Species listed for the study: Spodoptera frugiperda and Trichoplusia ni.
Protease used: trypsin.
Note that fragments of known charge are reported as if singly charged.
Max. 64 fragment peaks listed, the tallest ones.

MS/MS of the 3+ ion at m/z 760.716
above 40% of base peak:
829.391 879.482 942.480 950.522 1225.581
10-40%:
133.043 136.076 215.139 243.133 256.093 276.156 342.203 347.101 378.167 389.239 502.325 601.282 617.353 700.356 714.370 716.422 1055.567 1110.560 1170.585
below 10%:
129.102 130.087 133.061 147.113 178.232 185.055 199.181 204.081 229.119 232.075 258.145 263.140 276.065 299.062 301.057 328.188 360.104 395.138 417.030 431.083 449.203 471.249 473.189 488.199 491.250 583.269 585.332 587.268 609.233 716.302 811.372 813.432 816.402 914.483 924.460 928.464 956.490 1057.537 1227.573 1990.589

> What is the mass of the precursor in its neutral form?
(m/z − 1.00728) × 3 = 2279.126 Da.

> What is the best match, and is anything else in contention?
LEVKDEDLIDC[+57.0215]AYVDLLEK
Certainty: almost certain
Competing matches: none in contention

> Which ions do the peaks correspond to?
| m/z | ion |
|---|---|
| 129.102 | y1-H2O |
| 130.087 | y1-NH3 |
| 133.043 | imm. C(cam) |
| 136.076 | imm. Y |
| 147.113 | y1 |
| 204.081 | C[+57.0215]A-CO internal |
| 215.139 | a2 |
| 229.119 | EV internal |
| 232.075 | C[+57.0215]A internal |
| 243.133 | b2 |
| 258.145 | y2-H2O |
| 263.140 | YV internal |
| 276.065 | DC[+57.0215] internal |
| 276.156 | y2 |
| 328.188 | VDL internal |
| 342.203 | b3 |
| 347.101 | DC[+57.0215]A internal |
| 360.104 | DED internal |
| 378.167 | YVD internal |
| 389.239 | y3 |
| 395.138 | C[+57.0215]AY internal |
| 449.203 | AYVD internal |
| 471.249 | EDLI internal |
| 473.189 | DEDL internal |
| 488.199 | KDED internal |
| 491.250 | YVDL internal |
| 502.325 | y4 |
| 585.332 | b5 |
| 617.353 | y5 |
| 714.370 | b6 |
| 716.422 | y6 |
| 829.391 | b7 |
| 879.482 | y7 |
| 914.483 | a8 |
| 924.460 | b8-H2O |
| 942.480 | b8 |
| 950.522 | y8 |
| 1055.567 | b9 |
| 1110.560 | y9 |
| 1170.585 | b10 |
| 1225.581 | y10 |